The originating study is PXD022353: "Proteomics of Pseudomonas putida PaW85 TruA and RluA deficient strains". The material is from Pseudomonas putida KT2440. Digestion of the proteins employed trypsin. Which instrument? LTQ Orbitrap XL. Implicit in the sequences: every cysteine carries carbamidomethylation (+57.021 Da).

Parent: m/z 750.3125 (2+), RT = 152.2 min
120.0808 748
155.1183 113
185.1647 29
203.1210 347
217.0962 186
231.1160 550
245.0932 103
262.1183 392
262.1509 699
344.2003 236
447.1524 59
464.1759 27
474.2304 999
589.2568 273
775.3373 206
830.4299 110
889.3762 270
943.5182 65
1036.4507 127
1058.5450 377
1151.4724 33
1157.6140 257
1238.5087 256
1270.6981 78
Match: FNSDFNWDPDSR
Estimated confidence: high
Molecular formula: C66H86N18O23
Calculated monoisotopic mass: 1498.6113 Da
Explained intensity: 64%
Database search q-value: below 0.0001
Protein match: LPS-assembly protein LptD (lptD, A5VXJ8)
Explained peaks: 262.1509: y(2); 474.2304: y(4); 589.2568: y(5); 775.3373: y(6); 889.3762: y(7); 1036.4507: y(8); 1151.4724: y(9); 1238.5087: y(10); 262.1183: b(2); 464.1759: b(4); 245.0932: b(2)-NH3; 447.1524: b(4)-NH3; 120.0808: immonium F